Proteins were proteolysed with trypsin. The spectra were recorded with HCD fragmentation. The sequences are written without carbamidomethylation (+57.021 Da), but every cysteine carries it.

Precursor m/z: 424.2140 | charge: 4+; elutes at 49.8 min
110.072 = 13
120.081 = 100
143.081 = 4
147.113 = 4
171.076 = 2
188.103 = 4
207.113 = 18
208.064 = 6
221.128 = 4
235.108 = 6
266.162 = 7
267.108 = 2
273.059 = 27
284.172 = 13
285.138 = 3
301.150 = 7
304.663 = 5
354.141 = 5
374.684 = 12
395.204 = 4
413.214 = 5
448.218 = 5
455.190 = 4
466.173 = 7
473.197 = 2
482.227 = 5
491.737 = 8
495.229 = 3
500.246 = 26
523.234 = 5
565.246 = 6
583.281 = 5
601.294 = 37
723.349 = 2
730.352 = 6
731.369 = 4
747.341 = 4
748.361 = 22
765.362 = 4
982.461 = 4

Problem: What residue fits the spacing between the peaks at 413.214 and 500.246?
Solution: Gap: 87.032 | Match: serine (S) | Residue mass: 87.032

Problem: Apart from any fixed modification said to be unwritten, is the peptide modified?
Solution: No reportable modification.

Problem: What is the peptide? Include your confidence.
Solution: NTFHVISFFTSEHK (very strong, 99%)

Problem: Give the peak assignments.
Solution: immonium H 110.072; immonium F 120.081; y1 147.113; a2 188.103; y3^2 207.113; internal SF 235.108; y2-18 266.162; internal EH 267.108; y2 284.172; y5^2 301.150; internal SEH 354.141; y6^2 374.684; y3-18 395.204; y3 413.214; y7^2 448.218; internal TSEH 455.190; y8^2 491.737; y4 500.246; y5-18 583.281; y5 601.294; y6-18 730.352; y6 748.361; b13-18^2 765.362; y8 982.461

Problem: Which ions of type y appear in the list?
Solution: y1, y2, y3, y4, y5, y6, y7 and y8.